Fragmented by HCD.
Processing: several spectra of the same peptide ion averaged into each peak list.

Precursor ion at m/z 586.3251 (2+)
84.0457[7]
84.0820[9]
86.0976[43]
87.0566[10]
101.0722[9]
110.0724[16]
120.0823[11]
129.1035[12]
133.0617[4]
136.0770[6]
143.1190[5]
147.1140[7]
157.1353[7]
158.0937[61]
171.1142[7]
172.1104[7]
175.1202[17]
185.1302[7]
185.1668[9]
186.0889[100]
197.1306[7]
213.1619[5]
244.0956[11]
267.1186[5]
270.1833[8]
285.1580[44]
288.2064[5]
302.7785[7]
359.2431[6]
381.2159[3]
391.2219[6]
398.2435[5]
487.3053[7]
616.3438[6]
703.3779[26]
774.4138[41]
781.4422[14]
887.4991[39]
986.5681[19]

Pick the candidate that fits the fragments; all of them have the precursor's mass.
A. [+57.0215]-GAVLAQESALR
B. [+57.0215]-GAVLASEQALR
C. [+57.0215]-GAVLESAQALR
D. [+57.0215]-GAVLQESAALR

Option B. Matched ions (b and y): 10 for A, 12 for B, 10 for C and 9 for D.

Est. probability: 99%
Assignments:
ion	m/z
immonium E-18	84.0457
immonium L/I	86.0976
a1	87.0566
immonium Q	101.0722
internal AV-28	143.1190
internal LA-28	157.1353
a2	158.0937
internal AV	171.1142
y1	175.1202
internal LA	185.1302
internal VL-28	185.1668
b2	186.0889
internal VL	213.1619
b3	285.1580
y2	288.2064
y3	359.2431
b4	398.2435
y4	487.3053
y5	616.3438
y6	703.3779
y7	774.4138
y8	887.4991
y9	986.5681